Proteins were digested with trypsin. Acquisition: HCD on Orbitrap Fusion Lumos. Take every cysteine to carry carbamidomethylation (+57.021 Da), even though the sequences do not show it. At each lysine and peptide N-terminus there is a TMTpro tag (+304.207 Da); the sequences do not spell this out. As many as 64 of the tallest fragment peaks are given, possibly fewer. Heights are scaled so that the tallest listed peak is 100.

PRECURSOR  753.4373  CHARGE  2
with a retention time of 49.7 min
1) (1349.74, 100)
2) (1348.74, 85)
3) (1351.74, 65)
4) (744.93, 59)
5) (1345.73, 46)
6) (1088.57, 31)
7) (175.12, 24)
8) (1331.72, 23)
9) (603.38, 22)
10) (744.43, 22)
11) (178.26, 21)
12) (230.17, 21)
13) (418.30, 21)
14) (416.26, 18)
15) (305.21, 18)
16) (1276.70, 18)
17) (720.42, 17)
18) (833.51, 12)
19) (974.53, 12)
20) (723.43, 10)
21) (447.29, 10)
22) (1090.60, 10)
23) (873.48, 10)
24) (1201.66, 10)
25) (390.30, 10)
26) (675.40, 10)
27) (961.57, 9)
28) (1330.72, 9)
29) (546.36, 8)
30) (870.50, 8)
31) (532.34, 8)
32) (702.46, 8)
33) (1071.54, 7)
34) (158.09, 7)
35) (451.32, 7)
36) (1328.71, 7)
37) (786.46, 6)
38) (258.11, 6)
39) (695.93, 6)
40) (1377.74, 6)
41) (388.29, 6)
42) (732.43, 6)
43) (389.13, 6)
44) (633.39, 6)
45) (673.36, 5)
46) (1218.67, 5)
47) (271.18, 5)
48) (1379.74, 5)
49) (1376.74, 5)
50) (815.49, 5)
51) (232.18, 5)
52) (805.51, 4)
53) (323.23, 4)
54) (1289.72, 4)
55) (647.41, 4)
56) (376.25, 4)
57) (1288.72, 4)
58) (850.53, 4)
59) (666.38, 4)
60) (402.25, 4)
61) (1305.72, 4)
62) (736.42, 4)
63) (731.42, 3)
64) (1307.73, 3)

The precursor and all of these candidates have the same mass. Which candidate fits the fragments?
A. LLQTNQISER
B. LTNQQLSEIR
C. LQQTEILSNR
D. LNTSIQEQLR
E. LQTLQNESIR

Candidate D: LNTSIQEQLR.

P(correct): 0.99
Interpreted peaks:
158.09	y1-NH3
175.12	y1
271.18	y2-NH3
305.21	tag ion
390.30	a1
416.26	y3
418.30	b1
532.34	b2
633.39	b3
673.36	y5
720.42	b4
744.43	prec-H2O 2+
744.93	prec-NH3 2+
786.46	y6
805.51	a5
815.49	b5-H2O
833.51	b5
873.48	y7
961.57	b6
974.53	y8
1071.54	y9-NH3
1088.57	y9
1090.60	b7
1218.67	b8